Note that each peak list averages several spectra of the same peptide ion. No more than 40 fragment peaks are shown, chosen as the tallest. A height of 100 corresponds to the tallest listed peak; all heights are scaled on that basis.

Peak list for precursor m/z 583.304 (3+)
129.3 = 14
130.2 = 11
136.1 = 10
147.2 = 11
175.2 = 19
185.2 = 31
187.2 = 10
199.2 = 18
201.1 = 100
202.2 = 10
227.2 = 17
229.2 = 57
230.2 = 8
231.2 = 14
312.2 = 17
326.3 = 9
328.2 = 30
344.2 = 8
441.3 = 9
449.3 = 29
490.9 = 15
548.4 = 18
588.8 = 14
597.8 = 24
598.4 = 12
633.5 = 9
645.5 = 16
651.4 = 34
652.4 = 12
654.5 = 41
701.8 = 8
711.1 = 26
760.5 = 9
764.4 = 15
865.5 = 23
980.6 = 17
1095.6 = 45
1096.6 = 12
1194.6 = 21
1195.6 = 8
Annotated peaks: 175.2 -> y(1) +R, 312.2 -> y(2) +H, 449.3 -> y(3) +H, 651.4 -> y(5) +SD, 326.3 -> y(5)²⁺, 764.4 -> y(6) +I, 865.5 -> y(7) +T, 980.6 -> y(8) +D, 490.9 -> y(8)²⁺, 1095.6 -> y(9) +D, 548.4 -> y(9)²⁺, 1194.6 -> y(10) +V, 597.8 -> y(10)²⁺, 654.5 -> y(11)²⁺ +L, 711.1 -> y(12)²⁺ +I, 760.5 -> y(13)²⁺ +V, 229.2 -> b(2) +DL, 328.2 -> b(3) +V, 441.3 -> b(4) +I, 588.8 -> y(10)-H2O²⁺, 645.5 -> y(11)-H2O²⁺, 701.8 -> y(12)-H2O²⁺, 201.1 -> a(2), 652.4 -> y(5) isotope, 1096.6 -> y(9) isotope, 1195.6 -> y(10) isotope
Best match: DLVILVDDTISDHHR (near certain, 99%)
Calculated mass: 1746.8901 Da
Intensity explained: 77%

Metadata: The sample comes from Zea mays. Acquired with HCD fragmentation. The fragment scans are low resolution (about ±0.5 m/z).